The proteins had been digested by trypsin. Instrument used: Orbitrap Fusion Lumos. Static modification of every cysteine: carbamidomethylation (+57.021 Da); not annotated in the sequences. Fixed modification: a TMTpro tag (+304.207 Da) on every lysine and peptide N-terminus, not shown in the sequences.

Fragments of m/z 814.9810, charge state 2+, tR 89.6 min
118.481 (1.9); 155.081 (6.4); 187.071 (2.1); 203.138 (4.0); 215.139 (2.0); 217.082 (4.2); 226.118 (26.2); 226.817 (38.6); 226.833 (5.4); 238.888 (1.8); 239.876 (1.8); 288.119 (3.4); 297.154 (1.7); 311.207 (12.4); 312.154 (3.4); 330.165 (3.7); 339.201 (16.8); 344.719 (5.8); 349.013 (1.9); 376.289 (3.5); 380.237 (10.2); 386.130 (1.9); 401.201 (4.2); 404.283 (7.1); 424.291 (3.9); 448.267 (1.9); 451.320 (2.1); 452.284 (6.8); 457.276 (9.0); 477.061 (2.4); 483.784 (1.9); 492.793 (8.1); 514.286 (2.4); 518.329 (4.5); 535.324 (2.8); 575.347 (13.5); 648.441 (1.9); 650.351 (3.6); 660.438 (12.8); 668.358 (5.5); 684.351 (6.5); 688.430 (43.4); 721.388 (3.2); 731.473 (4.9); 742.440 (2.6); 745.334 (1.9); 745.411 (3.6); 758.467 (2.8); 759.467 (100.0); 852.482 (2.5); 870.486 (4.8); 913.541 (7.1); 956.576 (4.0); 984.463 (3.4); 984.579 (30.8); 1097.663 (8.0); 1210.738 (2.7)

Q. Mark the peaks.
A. y2 +AL 203.138, y9 870.486, b1 +V 404.283, b2 +N 518.329, b3 +G 575.347, b4 +I 688.430, b5 +A 759.467, b7 +PG 913.541, b8 +A 984.579, b9 +I 1097.663, b10 +L 1210.738, y4-H2O 401.201, y5-H2O 514.286, y9-H2O 852.482, b5-NH3 742.440, a1 376.289, a4 660.438, a5 731.473, int. PG 155.081, int. DA 187.071, int. LT 215.139, int. TD 217.082, int. APG 226.118, int. TDA 288.119, int. APGA 297.154, int. LTD-H2O 312.154, int. LTD 330.165, int. GIAP 339.201, int. PGAIL 452.284

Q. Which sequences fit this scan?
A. {"VNGIAPGAILTDAL": "almost certain"}

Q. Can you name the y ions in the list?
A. y2 and y9.

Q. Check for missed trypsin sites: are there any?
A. No missed sites.

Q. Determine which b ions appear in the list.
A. b1, b2, b3, b4, b5, b7, b8, b9 and b10.

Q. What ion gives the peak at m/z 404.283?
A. The ion observed at m/z 404.283 is b1. It represents the first residue (V), charge 1+.